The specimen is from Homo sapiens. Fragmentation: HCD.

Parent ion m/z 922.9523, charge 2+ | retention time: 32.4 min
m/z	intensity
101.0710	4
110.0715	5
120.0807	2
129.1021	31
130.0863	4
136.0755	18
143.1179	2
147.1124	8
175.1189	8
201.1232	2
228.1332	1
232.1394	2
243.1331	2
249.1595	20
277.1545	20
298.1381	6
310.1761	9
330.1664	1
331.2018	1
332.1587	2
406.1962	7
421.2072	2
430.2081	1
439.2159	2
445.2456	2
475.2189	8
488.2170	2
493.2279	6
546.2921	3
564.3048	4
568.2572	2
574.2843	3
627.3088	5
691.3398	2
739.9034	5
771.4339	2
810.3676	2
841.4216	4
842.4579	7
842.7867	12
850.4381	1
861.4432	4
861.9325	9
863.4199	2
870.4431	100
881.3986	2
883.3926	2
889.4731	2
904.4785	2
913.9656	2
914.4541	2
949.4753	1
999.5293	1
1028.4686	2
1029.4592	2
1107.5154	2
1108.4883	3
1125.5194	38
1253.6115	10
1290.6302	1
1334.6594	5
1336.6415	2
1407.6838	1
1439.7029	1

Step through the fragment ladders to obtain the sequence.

The precursor sits at m/z 922.9523 with charge 2+, so the neutral mass is 1843.890 Da.

y-ion ladder, read starting at the C-terminus, from H2O plus a proton (19.018):
y1 147.1124: +128.0946 = K
y2 310.1761: +163.0637 = Y
y3 439.2159: +129.0398 = E
y4 568.2572: +129.0413 = E
y6 810.3676: +242.1104 = a gap, perhaps E + L/I, or N + Q
y7 881.3986: +71.0310 = A
y8 1028.4686: +147.0700 = F
y9 1125.5194: +97.0508 = P
y10 1253.6115: +128.0921 = K
y ion 1439.7029: +186.0914 = a gap, perhaps W, or S + V
The last y ion falls 405.19 short of MH+, which corresponds to a gap that this step does not resolve

In the b series, reading runs from the N-terminus and begins at a proton (1.007):
b2 277.1545: +276.1472 = a gap, perhaps L/I + Y
b3 406.1962: +129.0417 = E
b4 493.2279: +87.0317 = S

From b 493.2279, y 1253.6115 and the neutral mass: 99.07 = V

Putting the steps together: <gap 276.1472>ESVKPFA<gap 242.1104>EEYK. This is not a full sequence.

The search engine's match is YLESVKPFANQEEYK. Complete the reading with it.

276.1472: YL, 276.147 by calculation
242.1104: NQ, 242.102 by calculation
Whole peptide: calculated 1843.899 Da, measured 1843.890.

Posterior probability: 90%
Labelled peaks:
y9+ 1125.5194
y1-H2O+ 129.1021
b2+ 277.1545
a2+ 249.1595
imm(Y) 136.0755
y10+ 1253.6115
y2+ 310.1761
y1+ 147.1124
b4-H2O+ 475.2189
b3+ 406.1962
b4+ 493.2279
y10++ 627.3088
y11-H2O+ 1334.6594
imm(Q) 101.0710
y14++ 841.4216
y1-NH3+ 130.0863
y9-NH3+ 1108.4883
b5-H2O+ 574.2843
internal LE 243.1331
y3+ 439.2159
y3-H2O+ 421.2072
y8+ 1028.4686
y6+ 810.3676
y4+ 568.2572
imm(F) 120.0807
y7+ 881.3986
y9-H2O+ 1107.5154
internal LES 330.1664
y12+ 1439.7029
internal PFAN 430.2081